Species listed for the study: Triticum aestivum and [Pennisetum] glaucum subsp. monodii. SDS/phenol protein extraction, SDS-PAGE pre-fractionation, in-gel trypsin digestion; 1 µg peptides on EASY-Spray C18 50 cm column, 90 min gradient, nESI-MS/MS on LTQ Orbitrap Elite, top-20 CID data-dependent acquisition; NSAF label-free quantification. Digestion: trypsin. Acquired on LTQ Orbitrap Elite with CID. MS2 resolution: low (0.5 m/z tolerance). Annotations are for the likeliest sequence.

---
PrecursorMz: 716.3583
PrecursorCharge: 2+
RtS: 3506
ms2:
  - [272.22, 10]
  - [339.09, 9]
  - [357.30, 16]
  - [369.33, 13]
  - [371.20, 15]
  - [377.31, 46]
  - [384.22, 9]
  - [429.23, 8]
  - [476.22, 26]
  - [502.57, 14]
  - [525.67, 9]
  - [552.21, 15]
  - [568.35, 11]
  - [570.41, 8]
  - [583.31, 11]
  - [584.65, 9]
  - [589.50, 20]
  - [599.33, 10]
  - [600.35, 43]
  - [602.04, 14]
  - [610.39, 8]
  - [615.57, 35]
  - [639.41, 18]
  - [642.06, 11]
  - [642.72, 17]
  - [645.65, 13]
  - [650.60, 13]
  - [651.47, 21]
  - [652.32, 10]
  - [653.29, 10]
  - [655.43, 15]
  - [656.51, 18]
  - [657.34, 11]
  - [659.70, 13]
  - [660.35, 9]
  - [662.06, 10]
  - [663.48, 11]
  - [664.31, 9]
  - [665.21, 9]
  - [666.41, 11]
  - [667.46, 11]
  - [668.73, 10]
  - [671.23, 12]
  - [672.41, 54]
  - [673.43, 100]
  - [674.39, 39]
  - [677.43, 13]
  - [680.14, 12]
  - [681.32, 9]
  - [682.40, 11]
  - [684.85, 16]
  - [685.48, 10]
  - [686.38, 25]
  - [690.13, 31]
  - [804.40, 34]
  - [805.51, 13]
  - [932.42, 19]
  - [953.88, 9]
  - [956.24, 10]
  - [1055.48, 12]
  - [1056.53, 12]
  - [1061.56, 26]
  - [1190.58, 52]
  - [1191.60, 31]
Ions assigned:
mz,ion
1190.58,y10
377.31,y3
600.35,a5
804.40,y7
1191.60,y10 13C
476.22,y4
1061.56,y9
686.38,y6-NH3
932.42,y8
371.20,b3
805.51,y7 13C
1055.48,b9
610.39,b5-H2O
Possible identities:
1. IQEEQTNLVSDR	0.50
2. IQEEQTNIVSDR	0.50
The sequence fits with Ile and with Leu.
Neutral mass: 1430.702 Da